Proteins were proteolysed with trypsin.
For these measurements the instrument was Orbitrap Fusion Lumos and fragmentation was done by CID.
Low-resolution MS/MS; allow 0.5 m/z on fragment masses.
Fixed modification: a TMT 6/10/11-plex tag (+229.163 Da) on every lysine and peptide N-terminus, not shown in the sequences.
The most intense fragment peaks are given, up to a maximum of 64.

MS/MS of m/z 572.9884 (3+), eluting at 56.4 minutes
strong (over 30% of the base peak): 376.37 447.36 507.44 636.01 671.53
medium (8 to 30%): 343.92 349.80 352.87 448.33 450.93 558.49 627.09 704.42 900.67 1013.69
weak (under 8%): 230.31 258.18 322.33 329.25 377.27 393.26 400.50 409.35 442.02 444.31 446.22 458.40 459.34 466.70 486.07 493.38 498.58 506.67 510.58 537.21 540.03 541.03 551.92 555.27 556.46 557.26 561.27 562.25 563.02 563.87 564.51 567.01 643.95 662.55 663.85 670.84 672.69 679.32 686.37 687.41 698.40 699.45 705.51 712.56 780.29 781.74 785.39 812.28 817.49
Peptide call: GATPAASDIQEAK, very high, 99%
Formula: C68[13C]8H127N17[15N]2O25 | Calculated monoisotopic mass: 1715.9460 Da | Precursor error: -1.5 ppm | Backbone bonds with an ion: 7 of 12 | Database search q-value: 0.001 | Precursor neutral mass: 1715.943 Da
Fragment assignments: 349.80 -> b6²⁺ | 352.87 -> y4²⁺ | 376.37 -> y1 | 377.27 -> y1 iso1 | 393.26 -> b7²⁺ | 409.35 -> y5²⁺ | 447.36 -> y2 | 448.33 -> y2 iso1 | 450.93 -> b8²⁺ | 459.34 -> b3 | 507.44 -> b9²⁺ | 510.58 -> y7²⁺ | 558.49 -> y3-H2O | 627.09 -> b11-H2O²⁺ | 636.01 -> b11²⁺ | 671.53 -> b12²⁺ | 686.37 -> y4-H2O | 687.41 -> y4-NH3 | 698.40 -> b6 | 699.45 -> b6 iso1 | 704.42 -> y4 | 705.51 -> y4 iso1 | 785.39 -> b7 | 900.67 -> b8 | 1013.69 -> b9